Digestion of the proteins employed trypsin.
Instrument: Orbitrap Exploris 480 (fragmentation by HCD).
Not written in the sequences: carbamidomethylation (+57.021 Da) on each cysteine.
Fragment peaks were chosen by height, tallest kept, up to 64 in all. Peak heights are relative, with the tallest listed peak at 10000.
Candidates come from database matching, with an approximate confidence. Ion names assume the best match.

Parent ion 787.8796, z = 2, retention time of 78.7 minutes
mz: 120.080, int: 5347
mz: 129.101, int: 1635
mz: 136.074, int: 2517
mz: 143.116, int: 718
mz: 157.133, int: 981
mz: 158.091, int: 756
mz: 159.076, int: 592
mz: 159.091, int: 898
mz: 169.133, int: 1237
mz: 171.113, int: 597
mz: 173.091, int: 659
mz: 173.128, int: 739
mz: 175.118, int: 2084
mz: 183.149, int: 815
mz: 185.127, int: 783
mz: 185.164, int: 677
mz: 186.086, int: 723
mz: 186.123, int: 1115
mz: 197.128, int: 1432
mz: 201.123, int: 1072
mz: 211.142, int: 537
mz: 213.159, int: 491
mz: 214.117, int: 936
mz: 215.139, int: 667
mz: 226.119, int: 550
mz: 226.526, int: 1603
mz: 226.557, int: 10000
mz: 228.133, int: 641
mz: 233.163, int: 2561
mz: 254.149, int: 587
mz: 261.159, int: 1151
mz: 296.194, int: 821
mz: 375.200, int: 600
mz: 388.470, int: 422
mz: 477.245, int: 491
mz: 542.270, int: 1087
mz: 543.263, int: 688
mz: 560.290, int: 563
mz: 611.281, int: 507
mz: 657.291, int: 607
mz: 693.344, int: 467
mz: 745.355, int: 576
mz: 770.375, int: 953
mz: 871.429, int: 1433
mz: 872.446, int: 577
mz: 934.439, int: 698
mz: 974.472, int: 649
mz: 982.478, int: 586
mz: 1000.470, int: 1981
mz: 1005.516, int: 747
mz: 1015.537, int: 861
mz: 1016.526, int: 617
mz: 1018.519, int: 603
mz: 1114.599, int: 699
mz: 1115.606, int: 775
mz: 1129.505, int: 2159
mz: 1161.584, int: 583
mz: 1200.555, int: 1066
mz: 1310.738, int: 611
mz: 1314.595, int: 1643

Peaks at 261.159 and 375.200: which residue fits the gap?
The gap equals 114.041 and corresponds to asparagine (N), which has a residue mass of 114.043.

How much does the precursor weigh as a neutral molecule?
The m/z less the proton mass (1.00728), all multiplied by 2, is 1573.745 Da.

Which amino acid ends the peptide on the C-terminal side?
R (arginine).

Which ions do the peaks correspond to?
y(1) +R at 175.118; y(4) +FYG at 542.270; y(5) +D at 657.291; y(6) +L at 770.375; y(7) +T at 871.429; y(8) +E at 1000.470; y(9) +E at 1129.505; y(10) +A at 1200.555; y(11) +N at 1314.595; b(2) +FL at 261.159; b(3) +N at 375.200; y(1)-NH3 at 158.091; a(2) at 233.163; imm. F at 120.080; imm. Y at 136.074

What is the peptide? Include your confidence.
FLNAEETLDFYGR, 0.99

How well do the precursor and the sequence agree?
Compared with the calculated m/z (787.8779), the error amounts to +2.1 ppm.

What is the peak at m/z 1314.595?
It is y(11) at m/z 1314.595: the last 11 residues (NAEETLDFYGR), charge 1+.